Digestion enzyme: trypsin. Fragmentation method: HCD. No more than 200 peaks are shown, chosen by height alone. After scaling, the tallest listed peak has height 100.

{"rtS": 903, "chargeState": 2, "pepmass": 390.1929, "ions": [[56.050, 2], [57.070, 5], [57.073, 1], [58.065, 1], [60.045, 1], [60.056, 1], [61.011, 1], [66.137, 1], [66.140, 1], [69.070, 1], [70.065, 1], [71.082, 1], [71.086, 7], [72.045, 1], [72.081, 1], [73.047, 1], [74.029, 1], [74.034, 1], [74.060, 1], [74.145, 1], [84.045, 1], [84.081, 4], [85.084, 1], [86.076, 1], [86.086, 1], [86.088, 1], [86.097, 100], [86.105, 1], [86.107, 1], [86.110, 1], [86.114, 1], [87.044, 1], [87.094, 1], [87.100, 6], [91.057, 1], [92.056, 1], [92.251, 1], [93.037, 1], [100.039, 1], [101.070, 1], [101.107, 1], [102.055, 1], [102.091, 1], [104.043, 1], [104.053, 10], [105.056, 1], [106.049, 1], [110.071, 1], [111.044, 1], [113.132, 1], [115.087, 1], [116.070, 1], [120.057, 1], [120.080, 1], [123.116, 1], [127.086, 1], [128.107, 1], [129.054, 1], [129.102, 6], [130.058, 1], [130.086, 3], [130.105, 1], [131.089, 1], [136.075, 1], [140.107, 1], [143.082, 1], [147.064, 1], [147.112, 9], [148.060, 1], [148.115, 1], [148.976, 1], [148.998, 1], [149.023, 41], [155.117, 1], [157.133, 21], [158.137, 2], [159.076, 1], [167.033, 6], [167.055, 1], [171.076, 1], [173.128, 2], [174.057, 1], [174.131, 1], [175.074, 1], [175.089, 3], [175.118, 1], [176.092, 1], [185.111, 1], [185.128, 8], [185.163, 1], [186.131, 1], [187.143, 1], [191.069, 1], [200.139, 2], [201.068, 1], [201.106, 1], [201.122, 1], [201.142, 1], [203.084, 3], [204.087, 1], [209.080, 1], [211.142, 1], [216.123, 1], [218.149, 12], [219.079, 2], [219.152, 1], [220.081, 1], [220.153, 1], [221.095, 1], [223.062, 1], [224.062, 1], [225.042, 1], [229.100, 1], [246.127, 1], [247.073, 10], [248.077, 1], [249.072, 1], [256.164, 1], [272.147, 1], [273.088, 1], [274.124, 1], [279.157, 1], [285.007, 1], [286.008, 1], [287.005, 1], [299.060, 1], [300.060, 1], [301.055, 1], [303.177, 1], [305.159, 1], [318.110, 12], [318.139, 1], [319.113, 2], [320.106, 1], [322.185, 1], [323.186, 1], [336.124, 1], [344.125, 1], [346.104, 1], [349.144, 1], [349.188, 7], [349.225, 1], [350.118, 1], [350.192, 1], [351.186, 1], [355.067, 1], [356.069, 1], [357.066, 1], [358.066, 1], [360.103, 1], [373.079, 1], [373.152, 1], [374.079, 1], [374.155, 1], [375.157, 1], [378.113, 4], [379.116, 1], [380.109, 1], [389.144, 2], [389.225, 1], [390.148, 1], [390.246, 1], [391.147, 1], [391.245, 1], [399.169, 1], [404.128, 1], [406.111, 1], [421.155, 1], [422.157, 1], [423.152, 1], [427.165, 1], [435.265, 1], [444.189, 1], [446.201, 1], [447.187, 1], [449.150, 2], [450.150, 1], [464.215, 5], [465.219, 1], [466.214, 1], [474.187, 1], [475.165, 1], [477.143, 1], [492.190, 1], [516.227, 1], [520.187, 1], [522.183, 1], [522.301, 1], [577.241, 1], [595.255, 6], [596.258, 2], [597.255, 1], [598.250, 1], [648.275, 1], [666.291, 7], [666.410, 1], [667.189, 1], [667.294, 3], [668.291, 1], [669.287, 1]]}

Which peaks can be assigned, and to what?
  84.08 imm(K-NH3)
  85.08 imm(K-NH3) M+1
  86.10 imm(L/I)
  101.11 imm(K)
  104.05 imm(M)
  105.06 imm(M) M+1
  129.10 y1-H2O
  130.09 y1-NH3
  130.11 y1-H2O M+1
  131.09 y1-NH3 M+1
  147.11 y1
  148.12 y1 M+1
  157.13 a2
  158.14 a2 M+1
  175.09 internal AM-CO
  176.09 internal AM-CO M+1
  185.13 b2
  186.13 b2 M+1
  200.14 y2-H2O
  201.12 y2-NH3
  203.08 internal AM
  204.09 internal AM M+1
  218.15 y2
  219.08 internal MD-CO
  219.15 y2 M+1
  220.08 internal MD-CO M+1
  247.07 internal MD
  248.08 internal MD M+1
  318.11 internal AMD
  319.11 internal AMD M+1
  349.19 y3
  350.19 y3 M+1
  378.11 internal MDM
  379.12 internal MDM M+1
  446.20 y4-H2O
  447.19 y4-NH3
  449.15 internal AMDM
  450.15 internal AMDM M+1
  464.22 y4
  465.22 y4 M+1
  577.24 y5-H2O
  595.26 y5
  596.26 y5 M+1
  648.28 y6-H2O
  666.29 y6
  667.29 y6 M+1
  668.29 y6 M+2

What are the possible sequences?
LAMDMAK
Estimated confidence: very strong, 99%

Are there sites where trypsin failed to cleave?
Missed cleavages: none.